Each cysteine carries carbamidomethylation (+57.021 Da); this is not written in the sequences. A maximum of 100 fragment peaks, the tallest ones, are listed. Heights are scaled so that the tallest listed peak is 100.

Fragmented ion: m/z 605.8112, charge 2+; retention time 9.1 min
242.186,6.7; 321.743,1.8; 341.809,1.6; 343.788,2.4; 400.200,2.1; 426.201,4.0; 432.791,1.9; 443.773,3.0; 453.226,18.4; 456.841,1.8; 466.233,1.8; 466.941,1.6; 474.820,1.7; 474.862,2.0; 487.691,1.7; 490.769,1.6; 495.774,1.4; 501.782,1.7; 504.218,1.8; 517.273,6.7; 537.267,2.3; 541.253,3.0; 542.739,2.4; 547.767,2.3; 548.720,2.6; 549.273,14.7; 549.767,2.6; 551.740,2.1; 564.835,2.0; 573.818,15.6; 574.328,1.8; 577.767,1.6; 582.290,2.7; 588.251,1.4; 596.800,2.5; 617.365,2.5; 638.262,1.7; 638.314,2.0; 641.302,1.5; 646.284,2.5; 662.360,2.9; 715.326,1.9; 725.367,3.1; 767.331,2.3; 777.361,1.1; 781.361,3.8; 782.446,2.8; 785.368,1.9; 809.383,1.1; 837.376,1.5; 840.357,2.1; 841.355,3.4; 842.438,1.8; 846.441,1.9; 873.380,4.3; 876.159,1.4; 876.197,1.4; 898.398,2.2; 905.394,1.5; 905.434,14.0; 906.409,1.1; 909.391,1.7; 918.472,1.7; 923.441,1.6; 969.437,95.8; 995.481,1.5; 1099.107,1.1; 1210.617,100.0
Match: IKPM[Oxidation]STATM[Oxidation]AK - 99%
PTMs: oxidation on M4 and oxidation on M9; Elemental formula: C50H91N13O17S2; Theoretical neutral mass: 1209.6097 Da; Precursor error: -1.6 ppm; Matched intensity: 63%; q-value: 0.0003; Protein match: Fructose-1,6-bisphosphate aldolase (CCNA_03360, A0A0H3CBD8); Stretches of unproven order: P3-S5, M9-K11
Interpreted peaks: y4 at 466.233 | y5 at 537.267 | y6 at 638.314 | y9 at 969.437 | y10²⁺ at 549.273 | b2 at 242.186 | b8 at 846.441 | y9-CH4SO at 905.434 | y10-CH4SO²⁺ at 517.273 | precursor-H2O²⁺ at 596.800 | precursor at 1210.617

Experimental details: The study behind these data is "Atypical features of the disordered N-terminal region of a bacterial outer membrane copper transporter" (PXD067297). Derived from Caulobacter vibrioides NA1000. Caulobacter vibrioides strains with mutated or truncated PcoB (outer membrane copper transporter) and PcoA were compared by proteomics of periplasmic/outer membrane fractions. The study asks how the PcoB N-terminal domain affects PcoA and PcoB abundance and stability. Experimental condition: strain: NA1000; medium: PYE. Proteolysis: trypsin. These spectra were measured on timsTOF Pro.